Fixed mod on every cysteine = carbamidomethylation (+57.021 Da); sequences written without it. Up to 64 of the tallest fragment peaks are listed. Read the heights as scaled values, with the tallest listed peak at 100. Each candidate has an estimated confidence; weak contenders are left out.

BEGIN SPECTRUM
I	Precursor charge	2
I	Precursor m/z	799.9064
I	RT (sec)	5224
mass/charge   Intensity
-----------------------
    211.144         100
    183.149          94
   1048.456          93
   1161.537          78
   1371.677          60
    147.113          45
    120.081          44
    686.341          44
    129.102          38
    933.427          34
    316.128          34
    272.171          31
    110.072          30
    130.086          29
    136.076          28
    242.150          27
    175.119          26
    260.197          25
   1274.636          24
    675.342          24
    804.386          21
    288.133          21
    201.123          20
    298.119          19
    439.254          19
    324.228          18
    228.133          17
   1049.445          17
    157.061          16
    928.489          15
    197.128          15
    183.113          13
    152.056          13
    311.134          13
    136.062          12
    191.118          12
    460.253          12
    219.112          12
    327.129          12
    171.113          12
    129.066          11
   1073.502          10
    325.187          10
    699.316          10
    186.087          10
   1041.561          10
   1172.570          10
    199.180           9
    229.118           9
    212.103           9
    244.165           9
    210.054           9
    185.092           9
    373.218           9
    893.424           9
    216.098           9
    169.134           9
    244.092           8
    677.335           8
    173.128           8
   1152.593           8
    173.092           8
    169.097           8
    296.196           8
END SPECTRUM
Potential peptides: {"GAVPLIDEESQSTPR": "99%"}
Modified residues: none; Chemical formula: C67H111N19O26; Explained intensity: 36%; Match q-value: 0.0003; Species: Caenorhabditis elegans; Residues whose order the peaks leave open: G1-A2, S10-Q11
Labelled peaks: 175.119 is y1, 272.171 is y2, 373.218 is y3, 460.253 is y4, 675.342 is y6, 804.386 is y7, 933.427 is y8, 1048.456 is y9, 1161.537 is y10, 1371.677 is y12, 686.341 is y12²⁺, 129.066 is b2, 228.133 is b3, 325.187 is b4, 677.335 is y12-H2O²⁺, 324.228 is PLI internal, 439.254 is PLID internal

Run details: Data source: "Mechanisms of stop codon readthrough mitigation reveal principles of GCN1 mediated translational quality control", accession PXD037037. Species listed for the study: Caenorhabditis elegans and Homo sapiens. Proteins were cut into peptides with trypsin. Data were collected with HCD fragmentation on Q Exactive HF.